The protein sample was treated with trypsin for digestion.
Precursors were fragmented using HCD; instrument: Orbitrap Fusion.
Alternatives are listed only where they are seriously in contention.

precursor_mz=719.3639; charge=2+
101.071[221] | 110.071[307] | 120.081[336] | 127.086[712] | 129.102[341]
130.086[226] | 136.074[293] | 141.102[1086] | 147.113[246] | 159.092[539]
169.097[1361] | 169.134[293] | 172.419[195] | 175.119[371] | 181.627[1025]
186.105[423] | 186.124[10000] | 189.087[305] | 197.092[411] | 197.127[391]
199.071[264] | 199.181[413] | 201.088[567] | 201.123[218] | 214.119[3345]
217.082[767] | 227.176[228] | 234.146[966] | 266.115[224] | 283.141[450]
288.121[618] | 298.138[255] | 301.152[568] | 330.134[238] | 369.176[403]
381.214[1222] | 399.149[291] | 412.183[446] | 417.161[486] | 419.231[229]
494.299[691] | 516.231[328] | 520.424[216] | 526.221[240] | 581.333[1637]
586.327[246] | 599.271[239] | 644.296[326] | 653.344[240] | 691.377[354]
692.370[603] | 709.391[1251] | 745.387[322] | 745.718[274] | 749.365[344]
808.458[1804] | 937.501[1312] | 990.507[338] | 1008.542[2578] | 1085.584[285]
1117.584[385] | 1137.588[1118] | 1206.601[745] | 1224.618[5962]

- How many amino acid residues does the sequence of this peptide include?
  A total of 13 residues.

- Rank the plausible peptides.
  NVSEAEVQSLFSK [0.99]

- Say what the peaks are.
  147.113 = y1 +K; 234.146 = y2 +S; 381.214 = y3 +F; 494.299 = y4 +L; 581.333 = y5 +S; 709.391 = y6 +Q; 808.458 = y7 +V; 937.501 = y8 +E; 1008.542 = y9 +A; 1137.588 = y10 +E; 1224.618 = y11 +S; 214.119 = b2 +NV; 301.152 = b3 +S; 129.102 = y1-H2O; 130.086 = y1-NH3; 691.377 = y6-H2O; 692.370 = y6-NH3; 1206.601 = y11-H2O; 653.344 = y12-H2O++; 197.092 = b2-NH3; 283.141 = b3-H2O; 412.183 = b4-H2O; 186.124 = a2; 189.087 = int SE-CO; 199.071 = int SE-H2O; 201.088 = int EA; 201.123 = int SL; 217.082 = int SE; 288.121 = int SEA; 330.134 = int EAE; 417.161 = int SEAE; 101.071 = Q immonium; 120.081 = F immonium